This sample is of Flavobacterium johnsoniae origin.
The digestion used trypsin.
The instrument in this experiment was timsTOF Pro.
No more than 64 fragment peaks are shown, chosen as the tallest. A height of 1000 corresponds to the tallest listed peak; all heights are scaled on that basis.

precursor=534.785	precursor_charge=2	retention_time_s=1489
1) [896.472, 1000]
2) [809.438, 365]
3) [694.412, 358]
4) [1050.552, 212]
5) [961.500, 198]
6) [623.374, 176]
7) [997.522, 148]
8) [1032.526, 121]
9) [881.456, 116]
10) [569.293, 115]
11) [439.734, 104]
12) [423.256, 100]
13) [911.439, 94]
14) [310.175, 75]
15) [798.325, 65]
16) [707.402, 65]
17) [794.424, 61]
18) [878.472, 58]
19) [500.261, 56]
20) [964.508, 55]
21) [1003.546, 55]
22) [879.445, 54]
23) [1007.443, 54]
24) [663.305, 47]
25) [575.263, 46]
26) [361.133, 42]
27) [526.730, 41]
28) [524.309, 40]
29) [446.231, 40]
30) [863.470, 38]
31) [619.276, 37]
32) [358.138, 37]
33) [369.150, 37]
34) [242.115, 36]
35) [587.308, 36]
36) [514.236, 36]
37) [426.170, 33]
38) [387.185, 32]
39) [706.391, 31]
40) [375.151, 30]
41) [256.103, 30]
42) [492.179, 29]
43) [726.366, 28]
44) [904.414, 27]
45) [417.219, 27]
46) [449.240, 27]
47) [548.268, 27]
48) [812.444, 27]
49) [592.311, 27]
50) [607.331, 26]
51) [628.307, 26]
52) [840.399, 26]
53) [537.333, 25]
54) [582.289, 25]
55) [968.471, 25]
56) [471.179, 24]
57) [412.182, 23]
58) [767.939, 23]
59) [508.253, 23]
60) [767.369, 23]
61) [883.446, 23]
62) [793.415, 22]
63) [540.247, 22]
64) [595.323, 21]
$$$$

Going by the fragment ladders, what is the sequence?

For precursor m/z 534.785 and charge 2+: neutral mass 1067.555 Da.

The y series is read from the C-terminus and starts from water plus a proton (19.018):
y2 310.175: +291.157 = a gap, perhaps K + Y
y3 423.256: +113.081 = L/I
y5 623.374: +200.118 = a gap, perhaps L/I + S, or T + V
y6 694.412: +71.038 = A
y7 809.438: +115.026 = D
y8 896.472: +87.034 = S
y9 997.522: +101.050 = T
Gap between the last y ion and the whole peptide (MH+): 71.04 = A

Together the steps give ATSDA[gap 200.118]L[gap 291.157], with each open stretch written as its mass. Leu and Ile weigh the same, so both are written L.

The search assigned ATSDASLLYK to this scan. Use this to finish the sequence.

SL accounts for the 200.118 gap (calc. 200.116).
YK accounts for the 291.157 gap (calc. 291.158).
Its calculated mass is 1067.550 Da, and the precursor gives 1067.555.

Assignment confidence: 99%
Peak assignments:
896.472  y8
809.438  y7
694.412  y6
623.374  y5
997.522  y9
439.734  y8-H2O++
423.256  y3
310.175  y2
879.445  y8-NH3
361.133  int SDAS
242.115  b3-H2O
387.185  int DASL
375.151  b4